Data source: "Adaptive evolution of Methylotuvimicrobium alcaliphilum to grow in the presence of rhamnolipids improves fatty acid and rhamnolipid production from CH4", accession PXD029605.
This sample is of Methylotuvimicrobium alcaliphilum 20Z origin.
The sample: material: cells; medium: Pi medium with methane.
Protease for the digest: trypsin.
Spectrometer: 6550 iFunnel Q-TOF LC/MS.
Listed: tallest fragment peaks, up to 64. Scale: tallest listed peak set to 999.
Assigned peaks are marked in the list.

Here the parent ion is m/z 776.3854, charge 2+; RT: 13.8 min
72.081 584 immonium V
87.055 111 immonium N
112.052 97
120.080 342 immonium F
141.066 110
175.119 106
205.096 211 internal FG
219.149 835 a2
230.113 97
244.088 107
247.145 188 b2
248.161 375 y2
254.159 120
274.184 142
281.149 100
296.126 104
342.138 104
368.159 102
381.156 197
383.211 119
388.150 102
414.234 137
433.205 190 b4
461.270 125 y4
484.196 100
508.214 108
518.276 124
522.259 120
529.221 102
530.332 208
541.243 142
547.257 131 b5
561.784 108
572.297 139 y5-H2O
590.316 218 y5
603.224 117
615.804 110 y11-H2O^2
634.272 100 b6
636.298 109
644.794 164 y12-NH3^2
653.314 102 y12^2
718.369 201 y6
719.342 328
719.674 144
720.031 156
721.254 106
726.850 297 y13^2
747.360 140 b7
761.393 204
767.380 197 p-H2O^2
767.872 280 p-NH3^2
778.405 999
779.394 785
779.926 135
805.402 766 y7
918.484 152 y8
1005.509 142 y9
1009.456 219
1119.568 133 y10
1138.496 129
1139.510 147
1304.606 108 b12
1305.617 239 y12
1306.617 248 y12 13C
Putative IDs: {"VFGENSISQENVTK": "99%"}
Chemical formula: C66H106N18O25
Theoretical neutral mass: 1550.7577 Da
Explained intensity: 52%
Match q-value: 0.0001
Protein match: Methylamine utilization protein MauG (MEALZ_2671, G4SY49)
Location: 152-165
Taxon: Methylotuvimicrobium alcaliphilum
Observed mass: 1550.756 Da